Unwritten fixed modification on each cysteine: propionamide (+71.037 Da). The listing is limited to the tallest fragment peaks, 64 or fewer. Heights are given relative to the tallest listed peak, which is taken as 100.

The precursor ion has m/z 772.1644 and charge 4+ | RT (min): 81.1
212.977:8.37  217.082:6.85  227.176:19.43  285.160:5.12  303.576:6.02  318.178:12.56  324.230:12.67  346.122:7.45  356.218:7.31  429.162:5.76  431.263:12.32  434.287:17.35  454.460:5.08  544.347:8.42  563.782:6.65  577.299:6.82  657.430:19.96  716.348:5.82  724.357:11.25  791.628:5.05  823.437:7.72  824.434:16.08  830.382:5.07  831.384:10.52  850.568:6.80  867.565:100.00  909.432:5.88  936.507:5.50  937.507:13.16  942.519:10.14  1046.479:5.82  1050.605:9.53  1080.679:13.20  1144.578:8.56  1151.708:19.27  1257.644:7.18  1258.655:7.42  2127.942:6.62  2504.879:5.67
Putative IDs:
#1 LLESKEELDSLMTDETVANVPILILGNK as its M+1 isotope [0.90]
Formula: C135H230N32O47S
Theoretical neutral mass: 3083.6312 Da
Bond coverage: 12 of 27
Assignments:
  318.178 y3
  431.263 y4
  544.347 y5
  657.430 y6
  867.565 y8
  434.287 y8++
  1080.679 y10
  1151.708 y11
  227.176 b2
  356.218 b3
  942.519 b8
  1144.578 b10
  1257.644 b11
  563.782 b10-H2O++
  909.432 b16-NH3++
  217.082 internal ES
  324.230 internal PIL
  1258.655 b11 isotope

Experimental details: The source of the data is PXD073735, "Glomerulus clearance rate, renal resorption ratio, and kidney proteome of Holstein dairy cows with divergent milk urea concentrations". The biological material was derived from Bos taurus. Sample conditions: strain: German Holstein; material: kidney cortex and medulla; medium: total mixed ration, 15% crude protein. Digestion was done with trypsin. Instrument: Q Exactive HF.